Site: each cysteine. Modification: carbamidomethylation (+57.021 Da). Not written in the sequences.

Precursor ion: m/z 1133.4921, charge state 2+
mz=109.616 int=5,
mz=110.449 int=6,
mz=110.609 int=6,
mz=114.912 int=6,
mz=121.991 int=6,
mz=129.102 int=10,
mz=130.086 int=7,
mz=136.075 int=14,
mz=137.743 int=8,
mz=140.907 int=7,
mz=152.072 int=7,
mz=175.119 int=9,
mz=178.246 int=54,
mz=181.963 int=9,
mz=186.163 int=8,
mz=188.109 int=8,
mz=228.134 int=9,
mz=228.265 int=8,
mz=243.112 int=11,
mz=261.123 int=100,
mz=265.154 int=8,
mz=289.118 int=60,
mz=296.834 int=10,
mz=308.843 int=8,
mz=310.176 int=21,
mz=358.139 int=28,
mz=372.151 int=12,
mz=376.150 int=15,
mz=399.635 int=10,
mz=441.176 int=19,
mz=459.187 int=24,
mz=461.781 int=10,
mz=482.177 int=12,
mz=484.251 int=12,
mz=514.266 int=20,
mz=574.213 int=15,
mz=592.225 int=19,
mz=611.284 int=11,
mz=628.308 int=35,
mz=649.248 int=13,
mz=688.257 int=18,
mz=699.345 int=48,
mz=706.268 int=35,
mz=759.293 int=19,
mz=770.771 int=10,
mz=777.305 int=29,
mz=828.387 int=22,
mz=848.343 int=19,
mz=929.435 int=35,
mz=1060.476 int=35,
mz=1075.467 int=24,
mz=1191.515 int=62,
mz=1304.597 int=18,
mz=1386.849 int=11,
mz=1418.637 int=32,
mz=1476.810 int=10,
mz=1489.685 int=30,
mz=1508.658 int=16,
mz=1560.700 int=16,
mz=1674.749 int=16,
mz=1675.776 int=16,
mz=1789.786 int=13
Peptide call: (+26)-DFSTDGGAANIMMTEANGFYK
Confidence: 85%
Runners-up: another sequence or form, 15%
Precursor error: -1.0 ppm; Bond coverage: 17 of 20; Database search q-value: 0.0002
Matched peaks:
mz,ion
129.102,y1-H2O
130.086,y1-NH3
136.075,Imm-Y
228.134,int(NI)
261.123,a2
289.118,b2
310.176,y2
358.139,b3-H2O
372.151,int(EANG)
376.150,b3
459.187,b4-H2O
514.266,y4
574.213,b5-H2O
592.225,b5
611.284,y5-NH3
628.308,y5
649.248,b6
688.257,b7-H2O
699.345,y6
706.268,b7
759.293,b8-H2O
777.305,b8
828.387,y7
848.343,b9
929.435,y8
1060.476,y9
1075.467,b11
1191.515,y10
1304.597,y11
1418.637,y12
1489.685,y13
1674.749,y16
1789.786,y17

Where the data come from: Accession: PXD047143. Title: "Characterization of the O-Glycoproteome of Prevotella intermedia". Sample species: Prevotella intermedia ATCC 25611 = DSM 20706. Recorded for this sample: strain: ATCC 25611. The sample was digested using trypsin. Acquisition instrument: Orbitrap Fusion Lumos.